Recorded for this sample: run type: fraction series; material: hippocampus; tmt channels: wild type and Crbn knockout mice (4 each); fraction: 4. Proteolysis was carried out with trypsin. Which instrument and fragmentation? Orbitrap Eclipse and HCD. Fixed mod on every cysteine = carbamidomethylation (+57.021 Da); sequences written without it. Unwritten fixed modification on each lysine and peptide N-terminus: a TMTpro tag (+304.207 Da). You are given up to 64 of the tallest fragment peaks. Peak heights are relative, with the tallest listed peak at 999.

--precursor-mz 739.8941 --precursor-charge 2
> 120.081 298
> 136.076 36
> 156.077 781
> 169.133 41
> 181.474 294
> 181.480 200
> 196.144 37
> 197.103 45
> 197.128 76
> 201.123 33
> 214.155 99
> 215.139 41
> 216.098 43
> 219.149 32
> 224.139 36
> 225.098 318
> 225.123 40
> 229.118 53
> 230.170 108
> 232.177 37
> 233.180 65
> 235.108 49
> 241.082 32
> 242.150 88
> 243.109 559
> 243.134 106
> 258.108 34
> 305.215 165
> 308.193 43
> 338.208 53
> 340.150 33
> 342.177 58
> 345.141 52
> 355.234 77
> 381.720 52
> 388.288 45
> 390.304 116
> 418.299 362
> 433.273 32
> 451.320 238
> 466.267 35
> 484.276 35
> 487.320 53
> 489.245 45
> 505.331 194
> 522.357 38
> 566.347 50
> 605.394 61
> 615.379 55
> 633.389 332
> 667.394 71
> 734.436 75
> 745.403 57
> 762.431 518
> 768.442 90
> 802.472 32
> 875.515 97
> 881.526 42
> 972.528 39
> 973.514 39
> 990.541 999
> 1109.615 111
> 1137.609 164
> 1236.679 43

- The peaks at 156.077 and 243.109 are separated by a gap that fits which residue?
  Between the peaks lies a gap of 87.032, matching serine (S), for which the residue mass is 87.032.

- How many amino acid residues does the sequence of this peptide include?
  Residues: 10.

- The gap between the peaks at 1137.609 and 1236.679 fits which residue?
  The two peaks differ by 99.070; this matches valine (V), residue mass 99.068.

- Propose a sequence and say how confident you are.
  LSQELDFVSH (secure, 99%)

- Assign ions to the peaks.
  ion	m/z
immonium F	120.081
y1	156.077
int(LD-CO)	201.123
int(EL-CO)	215.139
int(SQ)	216.098
y2-H2O	225.098
int(EL-H2O)	225.123
int(LD)	229.118
y2	243.109
int(EL)	243.134
int(QE)	258.108
tag ion	305.215
y3	342.177
int(SQE)	345.141
a1	390.304
b1	418.299
b2-H2O	487.320
y4	489.245
b2	505.331
a3	605.394
b3-H2O	615.379
b3	633.389
a4	734.436
b4-NH3	745.403
b4	762.431
b5	875.515
b6-H2O	972.528
b6-NH3	973.514
b6	990.541
a7	1109.615
b7	1137.609
b8	1236.679

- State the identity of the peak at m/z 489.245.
  That's y4 at m/z 489.245, in other words the last 4 residues (FVSH), charge 1+.